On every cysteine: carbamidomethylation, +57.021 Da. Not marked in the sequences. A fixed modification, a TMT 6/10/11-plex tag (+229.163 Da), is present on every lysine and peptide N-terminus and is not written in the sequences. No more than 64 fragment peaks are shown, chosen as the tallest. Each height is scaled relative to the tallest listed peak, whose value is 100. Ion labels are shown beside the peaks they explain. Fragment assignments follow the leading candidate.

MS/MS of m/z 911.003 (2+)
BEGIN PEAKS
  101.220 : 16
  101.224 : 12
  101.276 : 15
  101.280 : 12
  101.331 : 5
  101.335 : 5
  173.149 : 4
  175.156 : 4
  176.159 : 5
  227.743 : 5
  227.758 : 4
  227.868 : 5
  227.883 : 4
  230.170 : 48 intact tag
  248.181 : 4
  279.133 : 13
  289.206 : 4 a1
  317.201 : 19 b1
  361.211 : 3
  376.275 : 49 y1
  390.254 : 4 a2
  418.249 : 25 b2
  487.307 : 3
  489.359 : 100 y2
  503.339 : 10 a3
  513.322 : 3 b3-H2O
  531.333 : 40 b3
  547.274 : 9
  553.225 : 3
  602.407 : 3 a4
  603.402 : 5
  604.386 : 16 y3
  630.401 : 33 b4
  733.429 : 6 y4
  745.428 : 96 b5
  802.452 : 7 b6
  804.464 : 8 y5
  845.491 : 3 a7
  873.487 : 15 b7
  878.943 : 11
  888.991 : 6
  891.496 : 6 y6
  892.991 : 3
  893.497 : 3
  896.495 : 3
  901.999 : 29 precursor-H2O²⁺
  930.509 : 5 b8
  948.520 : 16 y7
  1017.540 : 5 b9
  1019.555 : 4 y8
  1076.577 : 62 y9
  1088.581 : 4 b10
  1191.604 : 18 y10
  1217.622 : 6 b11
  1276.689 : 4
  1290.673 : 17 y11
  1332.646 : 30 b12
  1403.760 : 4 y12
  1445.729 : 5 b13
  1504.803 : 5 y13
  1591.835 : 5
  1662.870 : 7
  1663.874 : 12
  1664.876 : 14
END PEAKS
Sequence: STIVDGAGSAEDIK
Probability: 99%
Not ruled out: -
Mods: only the fixed ones | Formula: C72[13C]8H135N17[15N]2O28 | Calculated mass: 1819.9933 Da | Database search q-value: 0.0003 | Protein's organism: Oceanidesulfovibrio marinus | Specificity: one end was not made by the enzyme | Stretches of unproven order: none

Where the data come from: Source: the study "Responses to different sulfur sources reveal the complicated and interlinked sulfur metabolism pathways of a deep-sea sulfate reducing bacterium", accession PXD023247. The sample was prepared from Oceanidesulfovibrio marinus. enzyme=trypsin. Tandem mass spectra were obtained on Q Exactive Plus by means of HCD fragmentation.